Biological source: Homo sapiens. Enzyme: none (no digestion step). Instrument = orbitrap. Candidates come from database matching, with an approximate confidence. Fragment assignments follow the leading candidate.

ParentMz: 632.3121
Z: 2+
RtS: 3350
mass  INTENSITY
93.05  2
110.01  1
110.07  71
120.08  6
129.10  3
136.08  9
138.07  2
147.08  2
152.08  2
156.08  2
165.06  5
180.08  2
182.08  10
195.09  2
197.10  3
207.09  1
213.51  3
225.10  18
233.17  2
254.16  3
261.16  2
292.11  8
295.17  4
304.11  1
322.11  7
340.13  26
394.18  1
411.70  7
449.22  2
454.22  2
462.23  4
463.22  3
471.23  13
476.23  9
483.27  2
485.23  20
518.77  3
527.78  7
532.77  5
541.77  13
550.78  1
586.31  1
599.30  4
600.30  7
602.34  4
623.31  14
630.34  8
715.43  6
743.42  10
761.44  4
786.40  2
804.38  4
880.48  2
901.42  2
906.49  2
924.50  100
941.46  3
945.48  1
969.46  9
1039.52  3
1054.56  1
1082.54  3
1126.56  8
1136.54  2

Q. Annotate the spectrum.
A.
* 182.08 = y1
* 295.17 = y2
* 924.50 = y7
* 1039.52 = y8
* 1126.56 = y9
* 225.10 = b2
* 340.13 = b3
* 411.70 = b7++
* 969.46 = b8
* 485.23 = b8++
* 1082.54 = b9
* 541.77 = b9++
* 906.49 = y7-H2O
* 207.09 = b2-H2O
* 322.11 = b3-H2O
* 804.38 = b7-H2O
* 476.23 = b8-H2O++
* 532.77 = b9-H2O++
* 197.10 = a2
* 941.46 = a8
* 623.31 = prec-H2O++
* 233.17 = FL-CO internal
* 254.16 = PR internal
* 261.16 = FL internal
* 483.27 = PRQT internal
* 630.34 = PRQTF internal
* 743.42 = PRQTFL internal
* 110.07 = Imm-H
* 120.08 = Imm-F
* 136.08 = Imm-Y

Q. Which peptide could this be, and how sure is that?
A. HSDPRQTFLY
Posterior probability: 99%